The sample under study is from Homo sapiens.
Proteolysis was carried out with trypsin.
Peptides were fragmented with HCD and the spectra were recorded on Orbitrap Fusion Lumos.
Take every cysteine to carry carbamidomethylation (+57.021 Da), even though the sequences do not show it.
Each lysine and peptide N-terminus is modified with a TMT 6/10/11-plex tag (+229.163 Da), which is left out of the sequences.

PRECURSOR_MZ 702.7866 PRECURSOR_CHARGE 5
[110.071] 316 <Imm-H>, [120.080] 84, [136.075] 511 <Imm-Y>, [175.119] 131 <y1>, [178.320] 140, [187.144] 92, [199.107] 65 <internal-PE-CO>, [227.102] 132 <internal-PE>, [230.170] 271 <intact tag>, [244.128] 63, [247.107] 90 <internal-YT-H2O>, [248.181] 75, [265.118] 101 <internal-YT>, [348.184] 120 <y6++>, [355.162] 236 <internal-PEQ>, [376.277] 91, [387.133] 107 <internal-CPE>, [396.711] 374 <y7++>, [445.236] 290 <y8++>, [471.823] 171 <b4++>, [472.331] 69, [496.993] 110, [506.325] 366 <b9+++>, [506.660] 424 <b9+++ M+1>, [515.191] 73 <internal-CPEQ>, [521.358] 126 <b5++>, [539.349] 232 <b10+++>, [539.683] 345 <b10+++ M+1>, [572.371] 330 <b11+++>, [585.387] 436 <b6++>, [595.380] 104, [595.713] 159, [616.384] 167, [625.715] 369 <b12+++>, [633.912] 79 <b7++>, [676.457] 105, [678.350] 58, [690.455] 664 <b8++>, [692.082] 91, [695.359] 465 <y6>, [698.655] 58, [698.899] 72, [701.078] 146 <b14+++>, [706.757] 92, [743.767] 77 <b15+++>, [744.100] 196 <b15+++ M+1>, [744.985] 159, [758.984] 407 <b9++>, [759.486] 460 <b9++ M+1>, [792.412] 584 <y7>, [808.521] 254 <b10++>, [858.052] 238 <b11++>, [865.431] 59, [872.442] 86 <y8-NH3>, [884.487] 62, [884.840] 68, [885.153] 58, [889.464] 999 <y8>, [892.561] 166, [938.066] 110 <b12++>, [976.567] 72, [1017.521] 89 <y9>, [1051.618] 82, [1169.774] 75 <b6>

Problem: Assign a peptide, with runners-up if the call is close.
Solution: LLKEVQPLHVVCPEQYTQPPPAQSHR
Match confidence: secure, 99%

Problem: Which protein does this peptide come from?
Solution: Integrator complex subunit 9 (INTS9, Q9NV88), residues 460 to 485.

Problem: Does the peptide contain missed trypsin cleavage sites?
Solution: Number missed: 1, directly after K3.